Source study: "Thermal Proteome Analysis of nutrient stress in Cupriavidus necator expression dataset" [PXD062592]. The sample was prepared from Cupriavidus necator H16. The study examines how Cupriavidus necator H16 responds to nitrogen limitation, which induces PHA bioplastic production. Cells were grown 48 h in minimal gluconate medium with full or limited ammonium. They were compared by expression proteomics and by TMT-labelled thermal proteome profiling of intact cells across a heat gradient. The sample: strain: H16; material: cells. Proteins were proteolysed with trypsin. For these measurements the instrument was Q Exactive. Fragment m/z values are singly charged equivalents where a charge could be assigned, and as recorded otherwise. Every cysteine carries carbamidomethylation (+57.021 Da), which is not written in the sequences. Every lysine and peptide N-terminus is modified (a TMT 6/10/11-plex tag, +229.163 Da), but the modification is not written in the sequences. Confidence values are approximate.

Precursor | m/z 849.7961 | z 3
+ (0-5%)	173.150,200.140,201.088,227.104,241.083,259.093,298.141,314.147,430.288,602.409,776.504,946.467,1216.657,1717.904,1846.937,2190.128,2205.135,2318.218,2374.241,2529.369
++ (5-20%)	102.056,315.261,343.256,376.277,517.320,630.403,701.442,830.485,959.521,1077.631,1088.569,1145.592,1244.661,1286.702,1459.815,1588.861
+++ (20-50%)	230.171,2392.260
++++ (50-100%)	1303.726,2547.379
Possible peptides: {"LSSIAEEEGVPEATEMIRK": "confident, 99%"}
PTMs: only the fixed ones
Elemental formula: C104[13C]8H189N25[15N]2O37S
Error: -0.1 ppm
Explained intensity: 89%
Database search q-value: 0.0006
From protein: DNA starvation/stationary phase protection protein (H16_A3108, Q0K738)
Location: 93-111
Taxon: Cupriavidus necator
Observed mass: 2546.366 Da
Order not shown by the fragments: P11-E12, A13-E15, M16-R18
Fragment matches: 2547.38: prec, 1303.73: y9, 230.17: tag ion, 1145.59: b9, 830.49: b6, 1077.63: y7, 701.44: b5, 630.40: b4, 343.26: b1, 1459.82: y11, 959.52: b7, 1286.70: y9-NH3, 517.32: b3, 1244.66: b10, 376.28: y1, 102.06: E immonium, 1088.57: b8, 1588.86: y12, 315.26: a1, 430.29: b2, 776.50: y4, 2205.14: y18, 201.09: internal AE, 1216.66: a10, 1717.90: y13, 259.09: internal EE, 227.10: internal PE, 1846.94: y14, 602.41: a4, 241.08: internal EE-H2O, 298.14: internal PEA